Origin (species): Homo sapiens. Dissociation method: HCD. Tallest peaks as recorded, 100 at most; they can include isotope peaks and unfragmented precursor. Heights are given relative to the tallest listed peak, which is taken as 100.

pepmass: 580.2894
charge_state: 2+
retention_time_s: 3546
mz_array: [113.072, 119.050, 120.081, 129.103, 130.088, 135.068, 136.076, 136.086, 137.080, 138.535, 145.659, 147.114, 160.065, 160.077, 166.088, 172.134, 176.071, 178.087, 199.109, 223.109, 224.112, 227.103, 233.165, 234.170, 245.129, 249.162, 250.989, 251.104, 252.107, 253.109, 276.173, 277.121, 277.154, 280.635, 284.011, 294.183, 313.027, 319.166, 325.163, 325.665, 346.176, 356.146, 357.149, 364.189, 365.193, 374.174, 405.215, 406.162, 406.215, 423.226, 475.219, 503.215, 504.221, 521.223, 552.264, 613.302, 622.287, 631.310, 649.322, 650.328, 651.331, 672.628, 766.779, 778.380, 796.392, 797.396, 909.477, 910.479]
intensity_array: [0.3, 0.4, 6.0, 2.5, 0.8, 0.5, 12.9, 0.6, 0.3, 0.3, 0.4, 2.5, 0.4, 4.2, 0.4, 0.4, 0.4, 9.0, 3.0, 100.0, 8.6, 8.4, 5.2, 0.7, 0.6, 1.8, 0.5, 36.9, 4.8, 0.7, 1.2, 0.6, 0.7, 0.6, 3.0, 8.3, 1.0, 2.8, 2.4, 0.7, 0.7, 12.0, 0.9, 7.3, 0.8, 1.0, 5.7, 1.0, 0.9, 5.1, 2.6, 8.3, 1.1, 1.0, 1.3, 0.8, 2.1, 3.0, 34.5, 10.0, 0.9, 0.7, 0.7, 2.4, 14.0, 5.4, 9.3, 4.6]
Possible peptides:
1. SYLFPEEFK, probability 0.99
PTMs: none | Formula: C57H78N10O16 | Theoretical neutral mass: 1158.5597 Da | Mass error: +3.9 ppm | Explained intensity: 89% | Protein: Cathepsin O (CTSO, P43234) | Location: 73-81 | Observed mass: 1158.564 Da
Peaks accounted for: 223.109 -> a2; 251.104 -> b2; 649.322 -> y5; 796.392 -> y6; 136.076 -> imm. Y; 356.146 -> int. PEE; 650.328 -> y5+i; 909.477 -> y7; 224.112 -> a2+i; 227.103 -> int. PE; 294.183 -> y2; 503.215 -> int. FPEE; 364.189 -> b3; 120.081 -> imm. F; 405.215 -> y3-H2O; 797.396 -> y6+i; 423.226 -> y3; 252.107 -> b2+i; 910.479 -> y7+i; 631.310 -> y5-H2O; 199.109 -> int. PE-CO; 147.114 -> y1; 129.103 -> y1-H2O; 325.163 -> y5²⁺; 778.380 -> y6-H2O; 552.264 -> y4; 276.173 -> y2-H2O; 504.221 -> int. FPEE+i; 374.174 -> int. FPE; 406.162 -> int. EEF; 651.331 -> y5+2i; 406.215 -> y3-H2O+i; 357.149 -> int. PEE+i; 365.193 -> b3+i; 130.088 -> y1-NH3; 325.665 -> y5²⁺+i; 277.154 -> y2-NH3; 253.109 -> b2+2i; 346.176 -> b3-H2O; 277.121 -> int. EF; 245.129 -> int. FP; 137.080 -> imm. Y+i